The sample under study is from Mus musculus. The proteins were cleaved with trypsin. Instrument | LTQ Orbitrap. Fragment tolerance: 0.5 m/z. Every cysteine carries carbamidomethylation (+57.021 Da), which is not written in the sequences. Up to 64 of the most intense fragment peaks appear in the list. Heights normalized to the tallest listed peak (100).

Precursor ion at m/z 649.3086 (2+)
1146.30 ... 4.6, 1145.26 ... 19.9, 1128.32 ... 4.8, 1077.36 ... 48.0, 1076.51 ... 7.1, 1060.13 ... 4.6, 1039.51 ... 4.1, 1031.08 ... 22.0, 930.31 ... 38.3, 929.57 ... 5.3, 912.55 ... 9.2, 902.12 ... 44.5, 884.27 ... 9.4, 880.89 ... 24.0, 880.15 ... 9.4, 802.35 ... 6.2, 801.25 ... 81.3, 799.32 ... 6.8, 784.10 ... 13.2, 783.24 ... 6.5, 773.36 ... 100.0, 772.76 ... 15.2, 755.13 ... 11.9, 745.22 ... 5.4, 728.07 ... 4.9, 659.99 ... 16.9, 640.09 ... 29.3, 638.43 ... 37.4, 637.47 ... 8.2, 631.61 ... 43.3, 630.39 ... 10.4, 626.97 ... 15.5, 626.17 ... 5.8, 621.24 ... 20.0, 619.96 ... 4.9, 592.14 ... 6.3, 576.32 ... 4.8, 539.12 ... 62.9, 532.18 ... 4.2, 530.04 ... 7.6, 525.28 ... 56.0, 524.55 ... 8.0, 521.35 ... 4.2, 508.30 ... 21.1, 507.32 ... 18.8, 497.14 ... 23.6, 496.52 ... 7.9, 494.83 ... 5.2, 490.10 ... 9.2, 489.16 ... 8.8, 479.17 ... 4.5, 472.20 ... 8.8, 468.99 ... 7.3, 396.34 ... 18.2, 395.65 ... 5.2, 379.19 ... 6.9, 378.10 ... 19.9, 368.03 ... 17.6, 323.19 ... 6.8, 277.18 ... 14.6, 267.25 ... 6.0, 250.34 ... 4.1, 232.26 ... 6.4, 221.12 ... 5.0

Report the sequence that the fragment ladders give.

The precursor has m/z 649.3086 and charge 2+, which gives a neutral mass of 1296.603 Da.

y ladder, starting at 19.018 for water plus a proton, read from the C-terminus:
y2 267.25: +248.23 = a gap, perhaps F + T, or M(+15.99) + T
y4 525.28: +258.03 = tentatively E + E
y5 638.43: +113.15 = L/I
y6 801.25: +162.82 = Y
y7 930.31: +129.06 = E
y8 1077.36: +147.05 = F
End of the y ladder to MH+: 220.25 = a gap, perhaps G + Y

The b-ion series, read from the N-terminus, with a start of 1.007 (one proton):
b2 221.12: +220.11 = a gap, perhaps G + Y
b3 368.03: +146.91 = F
b4 497.14: +129.11 = E
b5 659.99: +162.85 = Y
b6 773.36: +113.37 = L/I
b7 902.12: +128.76 = E
b8 1031.08: +128.96 = E
b9 1145.26: +114.18 = N
Mass difference, last b ion to MH+ minus H2O: 134.34 = residues left unassigned

From these steps alone: {220.11}FEYLEEN{134.34}. Each L may be isoleucine.

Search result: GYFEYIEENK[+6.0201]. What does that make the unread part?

220.11: GY, 220.085 by calculation
134.34: K[+6.0201], 134.115 by calculation
The whole peptide comes to 1296.597 Da, against 1296.603 measured.

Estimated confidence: 99%
Fragment matches:
- 267.25: y2
- 525.28: y4
- 638.43: y5
- 801.25: y6
- 930.31: y7
- 1077.36: y8
- 539.12: y8^2
- 221.12: b2
- 368.03: b3
- 497.14: b4
- 659.99: b5
- 773.36: b6
- 902.12: b7
- 1031.08: b8
- 1145.26: b9
- 378.10: y3-H2O
- 783.24: y6-H2O
- 479.17: b4-H2O
- 755.13: b6-H2O
- 884.27: b7-H2O
- 1128.32: b9-NH3
- 468.99: a4
- 745.22: a6
- 621.24: y5-NH3 or y9^2
- 640.09: prec-H2O^2
- 802.35: y6 isotope
- 1146.30: b9 isotope